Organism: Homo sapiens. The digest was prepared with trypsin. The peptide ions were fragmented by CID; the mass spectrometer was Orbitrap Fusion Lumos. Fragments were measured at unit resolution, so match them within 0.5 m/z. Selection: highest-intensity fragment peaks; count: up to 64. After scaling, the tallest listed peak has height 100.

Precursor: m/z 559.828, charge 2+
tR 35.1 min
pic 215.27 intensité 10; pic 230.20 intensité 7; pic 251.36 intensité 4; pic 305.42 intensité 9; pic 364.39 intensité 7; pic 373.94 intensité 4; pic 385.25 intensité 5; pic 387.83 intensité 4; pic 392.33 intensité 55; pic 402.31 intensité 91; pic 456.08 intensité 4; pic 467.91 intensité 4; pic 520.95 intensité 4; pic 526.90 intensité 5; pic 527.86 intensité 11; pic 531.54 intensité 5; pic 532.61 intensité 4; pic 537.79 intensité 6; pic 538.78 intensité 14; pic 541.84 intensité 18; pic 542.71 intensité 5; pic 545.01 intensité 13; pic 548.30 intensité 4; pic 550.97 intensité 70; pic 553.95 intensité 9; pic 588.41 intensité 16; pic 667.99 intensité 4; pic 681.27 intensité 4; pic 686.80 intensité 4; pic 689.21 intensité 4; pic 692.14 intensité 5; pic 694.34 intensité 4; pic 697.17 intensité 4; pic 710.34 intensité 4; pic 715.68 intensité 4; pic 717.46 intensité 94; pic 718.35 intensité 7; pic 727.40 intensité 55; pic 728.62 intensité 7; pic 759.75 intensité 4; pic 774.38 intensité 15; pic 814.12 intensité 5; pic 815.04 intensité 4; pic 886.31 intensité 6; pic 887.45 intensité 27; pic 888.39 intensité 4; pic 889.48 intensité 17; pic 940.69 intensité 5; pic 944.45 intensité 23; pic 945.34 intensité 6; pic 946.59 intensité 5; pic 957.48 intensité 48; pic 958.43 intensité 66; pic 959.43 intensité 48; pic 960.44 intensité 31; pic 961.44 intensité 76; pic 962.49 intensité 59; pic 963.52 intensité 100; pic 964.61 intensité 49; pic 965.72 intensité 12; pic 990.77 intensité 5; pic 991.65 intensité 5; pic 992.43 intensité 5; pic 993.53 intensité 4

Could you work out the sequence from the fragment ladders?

With m/z 559.828 and charge 2+, the precursor has a neutral mass of 1117.641 Da.

b ladder, starting at 1.007 for a proton, read from the N-terminus:
b1 392.33: +391.32 = S with the terminal +304.21
b3 588.41: +196.08 = a gap (could be P + V, in either order)
b4 717.46: +129.05 = E
b5 774.38: +56.92 = G
b6 887.45: +113.07 = L/I
b7 944.45: +57.00 = G
The last b ion falls 156.19 short of MH+ minus water, which corresponds to R

The steps fix [+304.2071]-S[196.08 Da]EGLGR, where a mass stands for residues that they leave open. Each L may be isoleucine.

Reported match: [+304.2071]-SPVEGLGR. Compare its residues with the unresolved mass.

196.08 = PV (calculated 196.121)
Calculated mass 1117.642 Da; observed 1117.641 Da.

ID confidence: secure, 99%
Annotation:
b4: 717.46
y4: 402.31
prec-H2O 2+: 550.97
b1: 392.33
y7: 727.40
b6: 887.45
b7: 944.45
b3: 588.41
b5: 774.38
y2-NH3: 215.27
b4 iso1: 718.35
b7 iso1: 945.34
y4-NH3: 385.25
b6 iso1: 888.39
y7-NH3: 710.34